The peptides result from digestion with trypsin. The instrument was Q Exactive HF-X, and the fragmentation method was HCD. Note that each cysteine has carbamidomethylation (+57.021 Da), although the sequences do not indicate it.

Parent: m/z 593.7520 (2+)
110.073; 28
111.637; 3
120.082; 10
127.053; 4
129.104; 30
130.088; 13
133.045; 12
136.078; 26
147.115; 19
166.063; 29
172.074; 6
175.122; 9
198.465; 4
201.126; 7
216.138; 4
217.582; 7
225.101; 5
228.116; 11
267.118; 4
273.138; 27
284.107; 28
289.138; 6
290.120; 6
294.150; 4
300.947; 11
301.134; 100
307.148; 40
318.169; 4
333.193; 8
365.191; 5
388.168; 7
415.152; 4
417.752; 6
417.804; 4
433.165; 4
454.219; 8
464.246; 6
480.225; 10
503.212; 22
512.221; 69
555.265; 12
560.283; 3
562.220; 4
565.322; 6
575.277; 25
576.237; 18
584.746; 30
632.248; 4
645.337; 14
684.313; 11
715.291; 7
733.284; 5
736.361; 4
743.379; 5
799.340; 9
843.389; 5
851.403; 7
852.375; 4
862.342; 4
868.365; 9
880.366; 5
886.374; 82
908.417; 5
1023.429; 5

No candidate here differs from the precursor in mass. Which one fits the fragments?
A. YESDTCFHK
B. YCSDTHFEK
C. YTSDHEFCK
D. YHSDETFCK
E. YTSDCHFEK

YHSDETFCK, listed as D. Matched b and y ions: 3 for A, 4 for B, 6 for C, 12 for D and 4 for E.

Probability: 0.99
Marked peaks:
mz,ion
110.073,imm H
120.082,imm F
129.104,y1-H2O
130.088,y1-NH3
133.045,imm C(cam)
136.078,imm Y
147.115,y1
225.101,HS internal
273.138,a2
289.138,y2-H2O
290.120,y2-NH3
301.134,b2
307.148,y2
388.168,b3
433.165,SDET internal
454.219,y3
503.212,y8-H2O++
512.221,y8++
555.265,y4
584.746,precursor-H2O++
684.313,y5
733.284,b6
799.340,y6
862.342,b7-H2O
868.365,y7-H2O
880.366,b7
886.374,y7
1023.429,y8